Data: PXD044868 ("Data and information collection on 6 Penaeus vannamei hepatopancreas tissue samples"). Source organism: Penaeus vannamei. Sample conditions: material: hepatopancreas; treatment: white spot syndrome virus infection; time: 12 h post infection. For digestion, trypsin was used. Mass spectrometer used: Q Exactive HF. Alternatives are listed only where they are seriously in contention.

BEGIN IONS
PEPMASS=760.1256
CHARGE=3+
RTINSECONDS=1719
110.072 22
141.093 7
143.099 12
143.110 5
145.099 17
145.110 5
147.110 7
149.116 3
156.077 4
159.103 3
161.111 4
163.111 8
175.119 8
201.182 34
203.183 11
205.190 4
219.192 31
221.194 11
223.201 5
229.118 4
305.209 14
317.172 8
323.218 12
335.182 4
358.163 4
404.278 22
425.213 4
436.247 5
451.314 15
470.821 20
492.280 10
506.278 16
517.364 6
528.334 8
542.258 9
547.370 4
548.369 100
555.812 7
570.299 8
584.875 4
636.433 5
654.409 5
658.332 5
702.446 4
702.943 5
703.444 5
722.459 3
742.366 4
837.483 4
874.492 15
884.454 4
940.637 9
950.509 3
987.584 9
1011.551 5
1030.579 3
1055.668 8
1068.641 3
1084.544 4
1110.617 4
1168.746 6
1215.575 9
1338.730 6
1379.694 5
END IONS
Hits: {"[iTRAQ8plex]-VINAGDHVIN[Deamidated]GK[iTRAQ8plex]K[iTRAQ8plex]": "99%"}
Modifications: an iTRAQ 8-plex tag on the N-terminus, deamidation on N10, an iTRAQ 8-plex tag on K12 and an iTRAQ 8-plex tag on K13; Chemical formula: C80[13C]21H172N27[15N]3O28; Calculated monoisotopic mass: 2277.3573 Da; Intensity explained: 32%; Protein match: RNA recognition motif (RRM) (C7M84_003220, A0A3R7T1U5); Protein positions: 113-125; Observed mass: 2277.355 Da; Residues whose order the peaks leave open: N3-A4, G5-D6, G11-K12
Identified fragments: 404.278 -> b1+, 110.072 -> imm H, 470.821 -> y3++, 506.278 -> b7++, 451.314 -> y1+, 874.492 -> b6+, 305.209 -> intact tag, 940.637 -> y3+, 1055.668 -> y4+, 528.334 -> y4++, 555.812 -> b8++, 517.364 -> b2+, 1338.730 -> b10+, 1168.746 -> y5+, 703.444 -> y7++ iso1, 702.943 -> y7++, 1011.551 -> b7+, 702.446 -> b4+, 584.875 -> y5++, 1110.617 -> b8+